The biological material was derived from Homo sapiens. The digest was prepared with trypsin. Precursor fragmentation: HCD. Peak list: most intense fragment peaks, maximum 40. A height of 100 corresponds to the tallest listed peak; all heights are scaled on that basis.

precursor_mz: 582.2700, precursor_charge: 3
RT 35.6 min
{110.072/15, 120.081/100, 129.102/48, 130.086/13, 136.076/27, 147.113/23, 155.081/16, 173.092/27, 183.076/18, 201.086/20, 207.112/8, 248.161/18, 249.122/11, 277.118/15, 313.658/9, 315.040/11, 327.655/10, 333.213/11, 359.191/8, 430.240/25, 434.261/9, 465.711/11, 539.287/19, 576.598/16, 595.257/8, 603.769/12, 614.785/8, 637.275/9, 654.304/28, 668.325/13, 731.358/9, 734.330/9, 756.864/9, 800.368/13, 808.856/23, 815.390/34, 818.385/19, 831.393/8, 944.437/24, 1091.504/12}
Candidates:
- KMQ(+0.98)QHFEFEYQTK (confidence 55%)
- KMQQ(+0.98)HFEFEYQTK (confidence 40%)
The peaks do not settle the modification site.
Source protein: Asparagine synthetase [glutamine-hydrolyzing] (ASNS, P08243) | Position in protein: 83-95 | Observed mass: 1743.788 Da
Peak identities, taking the likeliest candidate:
120.081	imm. F
129.102	y1-18
815.390	y6
654.304	b5
136.076	imm. Y
944.437	y7
147.113	y1
808.856	y12^2
539.287	y4
248.161	y2
576.598	parent-17^3
110.072	imm. H
277.118	int(FE)
130.086	y1-17
668.325	y5
603.769	b9^2
1091.504	y8
465.711	b7^2
249.122	int(FE-28)
327.655	b5^2
637.275	b5-17
734.330	y11-18^2
595.257	b9-17^2
614.785	y9^2
359.191	y3-17